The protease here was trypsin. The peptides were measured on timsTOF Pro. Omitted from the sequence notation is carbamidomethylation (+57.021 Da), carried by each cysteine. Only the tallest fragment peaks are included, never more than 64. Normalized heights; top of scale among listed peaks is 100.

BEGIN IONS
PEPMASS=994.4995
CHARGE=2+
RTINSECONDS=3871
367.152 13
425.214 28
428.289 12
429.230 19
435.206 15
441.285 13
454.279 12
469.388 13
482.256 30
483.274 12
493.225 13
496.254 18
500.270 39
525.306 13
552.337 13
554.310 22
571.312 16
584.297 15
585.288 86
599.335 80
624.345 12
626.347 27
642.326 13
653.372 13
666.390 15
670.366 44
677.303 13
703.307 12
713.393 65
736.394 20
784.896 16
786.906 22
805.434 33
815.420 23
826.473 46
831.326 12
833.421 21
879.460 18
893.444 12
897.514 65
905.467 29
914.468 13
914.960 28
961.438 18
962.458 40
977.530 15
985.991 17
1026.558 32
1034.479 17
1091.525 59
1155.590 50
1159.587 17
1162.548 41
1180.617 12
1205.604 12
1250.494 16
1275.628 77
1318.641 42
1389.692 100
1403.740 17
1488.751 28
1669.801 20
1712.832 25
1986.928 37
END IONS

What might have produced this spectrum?
VTEVAVAYEEAIKPAANAAA
Probability correct: 90%

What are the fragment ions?
- 425.214: int PAANA
- 429.230: b4
- 482.256: b5-18
- 500.270: b5
- 585.288: y7
- 599.335: b6
- 670.366: b7
- 713.393: y8
- 805.434: a8
- 815.420: b8-18
- 826.473: y9
- 833.421: b8
- 897.514: y10
- 905.467: b18-18(2+)
- 914.468: b18(2+)
- 962.458: b9
- 985.991: p-17(2+)
- 1026.558: y11
- 1091.525: b10
- 1155.590: y12
- 1162.548: b11
- 1275.628: b12
- 1318.641: y13
- 1389.692: y14
- 1403.740: b13
- 1488.751: y15

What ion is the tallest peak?
The ion observed at m/z 1389.692 is y14. It represents the last 14 residues (AYEEAIKPAANAAA), charge 1+.

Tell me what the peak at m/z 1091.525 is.
m/z: 1091.525 | Ion: b10 | Description: the first 10 residues (VTEVAVAYEE), charge 1+

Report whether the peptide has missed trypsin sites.
No missed cleavages.

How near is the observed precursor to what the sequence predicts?
The theoretical value, m/z 994.5204, yields a relative error of -21.0 ppm.